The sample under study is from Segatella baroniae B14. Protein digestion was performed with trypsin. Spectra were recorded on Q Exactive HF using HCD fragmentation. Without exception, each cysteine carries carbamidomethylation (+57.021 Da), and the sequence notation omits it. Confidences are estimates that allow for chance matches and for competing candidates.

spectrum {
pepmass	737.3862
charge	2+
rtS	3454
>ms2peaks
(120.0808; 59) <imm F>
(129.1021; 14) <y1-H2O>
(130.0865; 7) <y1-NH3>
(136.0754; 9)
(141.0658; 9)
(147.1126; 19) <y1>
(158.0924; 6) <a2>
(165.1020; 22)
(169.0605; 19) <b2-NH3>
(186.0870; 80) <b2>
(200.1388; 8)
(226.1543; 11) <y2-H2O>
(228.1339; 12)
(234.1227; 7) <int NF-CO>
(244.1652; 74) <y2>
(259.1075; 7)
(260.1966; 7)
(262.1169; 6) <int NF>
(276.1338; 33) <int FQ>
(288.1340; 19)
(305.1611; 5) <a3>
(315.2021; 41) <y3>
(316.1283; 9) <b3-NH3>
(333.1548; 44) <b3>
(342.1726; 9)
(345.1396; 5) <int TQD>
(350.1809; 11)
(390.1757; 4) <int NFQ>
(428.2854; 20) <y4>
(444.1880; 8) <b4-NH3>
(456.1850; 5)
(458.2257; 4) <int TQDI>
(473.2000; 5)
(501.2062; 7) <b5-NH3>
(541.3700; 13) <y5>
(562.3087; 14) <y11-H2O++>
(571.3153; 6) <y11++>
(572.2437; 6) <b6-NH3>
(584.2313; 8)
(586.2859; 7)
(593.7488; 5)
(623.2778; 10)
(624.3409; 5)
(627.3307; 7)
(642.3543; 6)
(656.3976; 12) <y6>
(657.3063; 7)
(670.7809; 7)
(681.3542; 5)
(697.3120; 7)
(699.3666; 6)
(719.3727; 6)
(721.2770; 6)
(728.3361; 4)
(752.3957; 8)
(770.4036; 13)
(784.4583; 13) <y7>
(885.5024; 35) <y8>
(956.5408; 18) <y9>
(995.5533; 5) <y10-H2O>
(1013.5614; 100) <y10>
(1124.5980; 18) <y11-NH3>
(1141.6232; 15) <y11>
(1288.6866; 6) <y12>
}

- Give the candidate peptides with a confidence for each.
  ANFQGATQDILAPK, 0.99

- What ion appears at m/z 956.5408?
  m/z 956.5408 is assigned as y9, that is, the last 9 residues (ATQDILAPK), charge 1+.

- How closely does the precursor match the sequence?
  Error -3.0 ppm vs. calculated m/z 737.3884.